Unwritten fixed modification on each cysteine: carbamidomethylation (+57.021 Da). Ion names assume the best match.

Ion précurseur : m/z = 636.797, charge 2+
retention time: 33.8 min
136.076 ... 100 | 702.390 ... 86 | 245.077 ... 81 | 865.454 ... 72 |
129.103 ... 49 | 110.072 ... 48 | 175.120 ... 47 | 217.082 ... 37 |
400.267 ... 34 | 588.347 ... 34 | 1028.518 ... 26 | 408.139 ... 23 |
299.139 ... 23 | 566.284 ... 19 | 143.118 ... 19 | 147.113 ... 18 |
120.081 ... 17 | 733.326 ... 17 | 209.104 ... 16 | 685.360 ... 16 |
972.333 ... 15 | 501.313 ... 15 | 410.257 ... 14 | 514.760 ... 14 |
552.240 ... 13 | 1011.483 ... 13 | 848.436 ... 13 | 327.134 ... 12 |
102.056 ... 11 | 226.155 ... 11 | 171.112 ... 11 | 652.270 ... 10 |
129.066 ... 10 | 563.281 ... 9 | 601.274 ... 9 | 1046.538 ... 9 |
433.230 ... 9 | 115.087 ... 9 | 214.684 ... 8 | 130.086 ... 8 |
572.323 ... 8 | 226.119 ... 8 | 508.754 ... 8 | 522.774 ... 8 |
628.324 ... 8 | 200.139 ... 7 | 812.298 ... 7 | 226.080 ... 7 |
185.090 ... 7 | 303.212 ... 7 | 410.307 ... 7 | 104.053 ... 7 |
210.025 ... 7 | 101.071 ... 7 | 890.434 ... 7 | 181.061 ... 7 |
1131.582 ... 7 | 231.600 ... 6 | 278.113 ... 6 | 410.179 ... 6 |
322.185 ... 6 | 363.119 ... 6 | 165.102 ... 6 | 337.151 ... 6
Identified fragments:
mz,ion
136.076,immonium Y
702.390,y6
245.077,b2
865.454,y7
175.120,y1
217.082,a2
400.267,y3
588.347,y5
1028.518,y8
408.139,b3
299.139,int YY-CO
685.360,y6-NH3
501.313,y4
514.760,y8(2+)
1011.483,y8-NH3
327.134,int YY
102.056,immonium E
226.155,int PK
433.230,y7(2+)
303.212,y2
278.113,int YN
Call: DEYYNSTPKR
Assignment confidence: secure
Could also be: none
Mods: none | Formula: C55H81N15O20 | Calculated monoisotopic mass: 1271.5782 Da | Explained intensity: 58% | Backbone bonds with an ion: 8 of 9 | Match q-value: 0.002 | Protein: Dolichyl-diphosphooligosaccharide--protein glycosyltransferase subunit DAD1 (DPMN_070526, A0A9D3Z643) | Neutral mass: 1271.579 Da | Residues the ladder does not order: D1-E2

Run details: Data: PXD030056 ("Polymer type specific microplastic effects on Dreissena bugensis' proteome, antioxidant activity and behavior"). The sample material stems from Dreissena rostriformis bugensis. The sample: material: digestive gland. Proteins were cut into peptides with trypsin. Source instrument: Q Exactive HF-X.